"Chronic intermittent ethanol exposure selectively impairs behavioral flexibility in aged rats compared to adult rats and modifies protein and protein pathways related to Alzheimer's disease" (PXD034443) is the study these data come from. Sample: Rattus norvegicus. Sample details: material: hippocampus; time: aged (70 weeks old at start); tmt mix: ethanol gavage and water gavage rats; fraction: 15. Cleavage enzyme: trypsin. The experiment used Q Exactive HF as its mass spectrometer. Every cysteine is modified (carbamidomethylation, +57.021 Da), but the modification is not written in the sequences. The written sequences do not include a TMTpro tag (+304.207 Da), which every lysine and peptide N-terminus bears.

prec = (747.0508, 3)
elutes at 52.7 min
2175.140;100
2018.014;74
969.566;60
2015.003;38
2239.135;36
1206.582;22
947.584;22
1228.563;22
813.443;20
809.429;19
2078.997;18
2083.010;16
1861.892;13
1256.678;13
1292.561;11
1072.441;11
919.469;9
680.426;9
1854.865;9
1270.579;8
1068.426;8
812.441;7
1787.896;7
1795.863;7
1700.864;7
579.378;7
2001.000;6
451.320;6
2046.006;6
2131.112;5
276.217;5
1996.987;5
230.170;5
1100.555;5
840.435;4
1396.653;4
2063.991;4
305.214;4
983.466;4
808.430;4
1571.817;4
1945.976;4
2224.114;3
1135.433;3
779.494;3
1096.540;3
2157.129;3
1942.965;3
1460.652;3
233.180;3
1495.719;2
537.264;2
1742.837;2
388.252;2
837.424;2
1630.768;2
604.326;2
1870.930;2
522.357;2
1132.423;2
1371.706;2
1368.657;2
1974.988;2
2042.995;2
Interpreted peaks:
y(1) +K: 451.320
y(2) +A: 522.357
y(3) +G: 579.378
y(4) +T: 680.426
y(5) +V: 779.494
y(7) +PA: 947.584
y(10) +TAD[Cation:Na]: 1256.678
y(11) +D: 1371.706
y(13) +SL: 1571.817
y(14) +E: 1700.864
y(15) +S: 1787.896
b(6): 983.466
b(9) +TAD[Cation:Na]: 1292.561
b(11) +PA: 1460.652
b(3)-CH4SO: 604.326
b(6)-CH4SO: 919.469
b(9)-CH4SO: 1228.563
b(11)-CH4SO: 1396.653
b(12)-CH4SO: 1495.719
prec: 2239.135
whole tag: 305.214
Peptide: M[Oxidation]SESLDTADPAVTGAK plus a sodium ion in place of a proton (+21.982 Da), site not determined
Confidence in the match: 0.40